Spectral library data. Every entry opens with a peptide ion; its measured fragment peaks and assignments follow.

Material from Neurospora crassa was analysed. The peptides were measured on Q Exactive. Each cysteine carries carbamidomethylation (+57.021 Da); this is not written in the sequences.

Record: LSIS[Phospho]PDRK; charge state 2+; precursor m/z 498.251
101.0715 (rel. 14)
102.0560 (rel. 11)
104.0533 (rel. 21)
110.0717 (rel. 37)
112.0513 (rel. 14)
112.0875 (rel. 29) immonium R-NH3
113.0717 (rel. 11)
115.0870 (rel. 21)
116.0714 (rel. 11)
120.0811 (rel. 64)
129.1026 (rel. 84) y(1)-H2O
130.0869 (rel. 28) y(1)-NH3
136.0624 (rel. 19)
136.0762 (rel. 46)
141.1025 (rel. 11)
147.1131 (rel. 37) y(1)
152.0571 (rel. 12)
155.0819 (rel. 13)
155.1181 (rel. 25)
157.1091 (rel. 12)
158.0931 (rel. 16)
167.0822 (rel. 27)
173.1288 (rel. 61) a(2)
175.1193 (rel. 100)
183.1132 (rel. 30) b(2)-H2O
183.1494 (rel. 18)
185.0923 (rel. 11)
195.0770 (rel. 11)
195.1138 (rel. 13)
201.1238 (rel. 31) b(2)
212.1042 (rel. 12)
212.1395 (rel. 17)
226.1193 (rel. 11)
228.1361 (rel. 14)
253.0975 (rel. 13)
254.1617 (rel. 25)
255.1470 (rel. 12)
258.1468 (rel. 13) y(4)++
270.1462 (rel. 17)
272.1707 (rel. 23)
292.6626 (rel. 19) y(5)-H3PO4++
303.2162 (rel. 20) y(2)
314.1527 (rel. 23)
349.2041 (rel. 25) y(6)-H3PO4++
387.2001 (rel. 13)
392.7211 (rel. 34) y(7)-H3PO4++
401.1898 (rel. 13)
413.2175 (rel. 11)
418.1616 (rel. 11)
426.8879 (rel. 18)
432.5627 (rel. 39)
432.8975 (rel. 30)
438.5664 (rel. 11)
438.9018 (rel. 12)
440.2573 (rel. 11)
449.2655 (rel. 37) precursor-H3PO4++
480.1183 (rel. 11)
515.2958 (rel. 35) y(4)
584.3154 (rel. 33) y(5)-H3PO4
612.3150 (rel. 26)
697.4011 (rel. 27) y(6)-H3PO4
766.4198 (rel. 11)
784.4333 (rel. 40) y(7)-H3PO4
785.4266 (rel. 12) y(7)-H3PO4 M+1
ID confidence: 0.99